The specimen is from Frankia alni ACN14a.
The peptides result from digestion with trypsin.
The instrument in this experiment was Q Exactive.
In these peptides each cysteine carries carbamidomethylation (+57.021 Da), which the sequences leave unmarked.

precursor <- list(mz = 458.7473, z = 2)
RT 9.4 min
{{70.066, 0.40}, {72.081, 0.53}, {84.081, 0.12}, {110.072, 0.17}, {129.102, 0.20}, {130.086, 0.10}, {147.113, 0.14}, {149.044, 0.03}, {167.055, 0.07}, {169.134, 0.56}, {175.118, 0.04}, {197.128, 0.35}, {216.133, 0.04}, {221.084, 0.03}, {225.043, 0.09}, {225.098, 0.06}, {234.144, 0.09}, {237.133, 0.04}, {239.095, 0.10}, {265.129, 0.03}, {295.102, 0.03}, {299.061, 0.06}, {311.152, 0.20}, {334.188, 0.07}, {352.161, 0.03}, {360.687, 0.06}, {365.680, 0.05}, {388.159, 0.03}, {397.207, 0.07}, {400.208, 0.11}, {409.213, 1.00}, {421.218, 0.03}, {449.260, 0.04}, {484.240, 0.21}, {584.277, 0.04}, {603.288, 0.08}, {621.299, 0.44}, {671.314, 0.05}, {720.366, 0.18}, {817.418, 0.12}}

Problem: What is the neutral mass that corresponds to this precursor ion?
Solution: From (m/z − 1.00728) × 2 we get 915.480 Da.

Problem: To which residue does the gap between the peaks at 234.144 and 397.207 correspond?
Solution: The spacing of 163.063 matches tyrosine (Y), whose residue mass is 163.063.

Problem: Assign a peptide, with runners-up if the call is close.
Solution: VPVHSYSK
Assignment confidence: 99%

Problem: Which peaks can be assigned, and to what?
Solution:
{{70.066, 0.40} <Imm-P>, {72.081, 0.53} <Imm-V>, {84.081, 0.12} <Imm-K-NH3>, {110.072, 0.17} <Imm-H>, {129.102, 0.20} <y_1-H2O>, {130.086, 0.10} <y_1-NH3>, {147.113, 0.14} <y_1>, {149.044, 0.03} <?>, {167.055, 0.07} <?>, {169.134, 0.56} <a_2>, {175.118, 0.04} <?>, {197.128, 0.35} <b_2>, {216.133, 0.04} <y_2-H2O>, {221.084, 0.03} <?>, {225.043, 0.09} <?>, {225.098, 0.06} <int. HS>, {234.144, 0.09} <y_2>, {237.133, 0.04} <int. VH>, {239.095, 0.10} <?>, {265.129, 0.03} <?>, {295.102, 0.03} <?>, {299.061, 0.06} <?>, {311.152, 0.20} <y_5++>, {334.188, 0.07} <int. PVH>, {352.161, 0.03} <?>, {360.687, 0.06} <y_6++>, {365.680, 0.05} <?>, {388.159, 0.03} <int. HSY>, {397.207, 0.07} <y_3>, {400.208, 0.11} <y_7-H2O++>, {409.213, 1.00} <y_7++>, {421.218, 0.03} <int. PVHS>, {449.260, 0.04} <?>, {484.240, 0.21} <y_4>, {584.277, 0.04} <?>, {603.288, 0.08} <y_5-H2O>, {621.299, 0.44} <y_5>, {671.314, 0.05} <int. PVHSYS>, {720.366, 0.18} <y_6>, {817.418, 0.12} <y_7>}

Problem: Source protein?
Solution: Catalase (katA, Q0RKZ4), residues 367 to 374.